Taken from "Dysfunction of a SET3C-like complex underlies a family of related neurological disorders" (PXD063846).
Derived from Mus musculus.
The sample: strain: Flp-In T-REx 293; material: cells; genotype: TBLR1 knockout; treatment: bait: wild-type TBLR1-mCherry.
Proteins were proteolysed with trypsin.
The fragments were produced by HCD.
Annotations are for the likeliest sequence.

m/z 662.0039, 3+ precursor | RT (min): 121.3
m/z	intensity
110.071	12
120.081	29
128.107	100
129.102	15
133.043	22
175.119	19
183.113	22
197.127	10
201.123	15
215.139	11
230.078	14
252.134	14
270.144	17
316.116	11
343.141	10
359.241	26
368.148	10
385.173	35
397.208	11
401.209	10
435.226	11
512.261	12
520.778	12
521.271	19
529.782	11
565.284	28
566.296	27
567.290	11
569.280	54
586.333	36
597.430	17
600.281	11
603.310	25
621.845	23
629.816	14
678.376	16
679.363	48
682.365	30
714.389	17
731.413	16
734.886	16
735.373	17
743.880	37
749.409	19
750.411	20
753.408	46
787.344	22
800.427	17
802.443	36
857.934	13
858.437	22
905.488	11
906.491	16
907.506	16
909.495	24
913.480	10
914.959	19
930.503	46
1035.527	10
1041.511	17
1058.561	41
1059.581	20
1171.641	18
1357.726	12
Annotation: y1 (175.119); y3 (359.241); y5 (603.310); y6 (731.413); y7 (802.443); y8 (930.503); y9 (1058.561); y9²⁺ (529.782); y10 (1171.641); y10²⁺ (586.333); y11²⁺ (621.845); y12 (1357.726); y12²⁺ (679.363); y13²⁺ (743.880); y14²⁺ (800.427); y15²⁺ (857.934); y16²⁺ (914.959); b2 (270.144); b3 (385.173); y6-NH3 (714.389); y8-NH3 (913.480); y9-H2O²⁺ (520.778); y9-NH3²⁺ (521.271); y13-NH3²⁺ (735.373); b2-H2O (252.134); b3-NH3 (368.148); a1 (128.107); int(ND) (230.078); int(EDA) (316.116); y15²⁺ iso1 (858.437)
Assignment: (+42.01)-LNDLEDALQQAKEDLAR
How sure: 0.70
Next best: something unlisted 0.30
Neutral mass: 1982.990 Da